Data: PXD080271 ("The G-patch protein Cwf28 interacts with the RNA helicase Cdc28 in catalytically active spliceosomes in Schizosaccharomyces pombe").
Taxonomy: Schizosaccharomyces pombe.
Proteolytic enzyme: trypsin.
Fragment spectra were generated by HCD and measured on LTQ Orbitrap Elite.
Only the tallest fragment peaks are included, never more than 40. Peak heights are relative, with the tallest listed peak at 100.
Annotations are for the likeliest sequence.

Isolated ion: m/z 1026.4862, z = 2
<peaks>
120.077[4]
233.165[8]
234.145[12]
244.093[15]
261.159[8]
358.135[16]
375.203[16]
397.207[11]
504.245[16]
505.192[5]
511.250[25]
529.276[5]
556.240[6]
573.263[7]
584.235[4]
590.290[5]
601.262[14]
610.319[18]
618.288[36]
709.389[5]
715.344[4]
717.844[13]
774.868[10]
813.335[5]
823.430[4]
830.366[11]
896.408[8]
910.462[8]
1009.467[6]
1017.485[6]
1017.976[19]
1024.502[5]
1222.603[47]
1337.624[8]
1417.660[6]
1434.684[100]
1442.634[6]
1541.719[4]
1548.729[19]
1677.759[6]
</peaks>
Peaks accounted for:
1434.684 → y(13)
1222.603 → y(11)
618.288 → b(5)
511.250 → y(4)
1548.729 → y(14)
1017.976 → parent-NH3++
610.319 → y(5)
358.135 → int. NEN
375.203 → b(3)
504.245 → b(4)
244.093 → int. NE
601.262 → b(5)-NH3
717.844 → y(13)++
234.145 → y(2)
830.366 → b(7)
397.207 → y(3)
774.868 → y(14)++
896.408 → y(16)++
910.462 → y(8)
1337.624 → y(12)
233.165 → a(2)
261.159 → b(2)
1017.485 → parent-H2O++
1417.660 → y(13)-NH3
1677.759 → y(15)
590.290 → a(5)
1024.502 → y(9)
709.389 → y(6)
813.335 → b(7)-NH3
823.430 → y(7)
1541.719 → b(14)
715.344 → b(6)
Shortlist: {"FLNENPDPTNSNVVNYSK": "99%"}
Elemental formula: C89H134N24O32 | Error: -0.9 ppm | Species: Schizosaccharomyces pombe | Measured neutral mass: 2050.958 Da